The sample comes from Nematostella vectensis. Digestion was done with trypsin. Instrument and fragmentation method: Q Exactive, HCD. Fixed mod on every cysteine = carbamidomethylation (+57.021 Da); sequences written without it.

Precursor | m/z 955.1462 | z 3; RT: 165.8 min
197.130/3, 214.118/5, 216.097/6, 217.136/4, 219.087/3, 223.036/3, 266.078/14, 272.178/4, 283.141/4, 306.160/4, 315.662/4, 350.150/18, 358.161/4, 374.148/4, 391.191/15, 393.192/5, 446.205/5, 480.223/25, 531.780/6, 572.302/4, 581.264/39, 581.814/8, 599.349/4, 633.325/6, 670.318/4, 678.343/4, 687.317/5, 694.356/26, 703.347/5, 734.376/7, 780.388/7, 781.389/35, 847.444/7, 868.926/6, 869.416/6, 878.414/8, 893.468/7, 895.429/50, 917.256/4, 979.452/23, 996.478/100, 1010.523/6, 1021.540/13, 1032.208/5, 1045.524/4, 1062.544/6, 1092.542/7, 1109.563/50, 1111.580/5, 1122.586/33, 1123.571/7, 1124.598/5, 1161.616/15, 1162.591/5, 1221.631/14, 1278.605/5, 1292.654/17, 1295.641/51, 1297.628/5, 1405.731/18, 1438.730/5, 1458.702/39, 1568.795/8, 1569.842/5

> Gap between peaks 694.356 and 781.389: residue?
They sit 87.033 apart, and that matches serine (S) (residue mass 87.032).

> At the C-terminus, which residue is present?
R, that is, arginine.

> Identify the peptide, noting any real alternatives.
FTKDELLTNVMIYWLTNSITSSMR
Estimated confidence: 0.99
Could also be: -

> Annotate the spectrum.
y2 +MR at 306.160; y3 +S at 393.192; y4 +S at 480.223; y5 +T at 581.264; y6 +I at 694.356; y7 +S at 781.389; y7²⁺ at 391.191; y8 +N at 895.429; y9 +T at 996.478; y10 +L at 1109.563; y11 +W at 1295.641; y12 +Y at 1458.702; b6 at 734.376; b7 +L at 847.444; b9 +TN at 1062.544; b9²⁺ at 531.780; b10 +V at 1161.616; b11 +M at 1292.654; b12 +I at 1405.731; b13 +Y at 1568.795; y8-NH3 at 878.414; y9-NH3 at 979.452; y10-NH3 at 1092.542; y11-NH3 at 1278.605; b9-NH3 at 1045.524; b10-H2O²⁺ at 572.302; b14-H2O²⁺ at 868.926; int NV at 214.118; int TN at 216.097; int YW at 350.150; int DEL at 358.161; int TNVM at 446.205

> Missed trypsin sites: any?
The enzyme failed to cut after K3, giving a count of 1.

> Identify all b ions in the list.
b6, b7, b9, b10, b11, b12 and b13.

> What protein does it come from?
microsomal epoxide hydrolase (NEMVEDRAFT_v1g141685, A7T1E2), residues 307 to 330.

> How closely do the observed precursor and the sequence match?
Computed m/z 955.1505, giving -4.5 ppm error.